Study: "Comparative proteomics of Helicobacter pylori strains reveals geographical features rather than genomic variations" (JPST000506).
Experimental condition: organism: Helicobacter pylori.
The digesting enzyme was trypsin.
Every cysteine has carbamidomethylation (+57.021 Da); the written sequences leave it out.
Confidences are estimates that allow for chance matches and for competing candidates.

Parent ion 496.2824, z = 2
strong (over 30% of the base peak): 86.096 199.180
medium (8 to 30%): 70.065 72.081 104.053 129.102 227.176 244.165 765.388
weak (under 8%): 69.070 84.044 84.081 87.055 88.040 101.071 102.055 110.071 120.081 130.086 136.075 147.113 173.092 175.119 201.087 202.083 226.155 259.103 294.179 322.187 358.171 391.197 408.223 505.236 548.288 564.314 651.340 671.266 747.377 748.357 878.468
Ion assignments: {"Imm-V": 72.081, "Imm-K-NH3": 84.081, "Imm-L/I": 86.096, "Imm-N": 87.055, "Imm-F": 120.081, "y1-H2O+": 129.102, "y1-NH3+": 130.086, "y1+": 147.113, "a2+": 199.180, "internal NS": 202.083, "b2+": 227.176, "internal NSG": 259.103, "y2+": 294.179, "internal NSGV": 358.171, "y3-NH3+": 391.197, "y3+": 408.223, "y5+": 564.314, "y6+": 651.340, "y7-H2O+": 747.377, "y7-NH3+": 748.357, "y7+": 765.388, "y8+": 878.468}
Sequence: LINSGVNFK, probability 99%
Elemental formula: C45H74N12O13; Theoretical neutral mass: 990.5498 Da; Error: +0.4 ppm; Bond coverage: 7 of 8; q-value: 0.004; Observed mass: 990.550 Da; Termini: one end was not made by the enzyme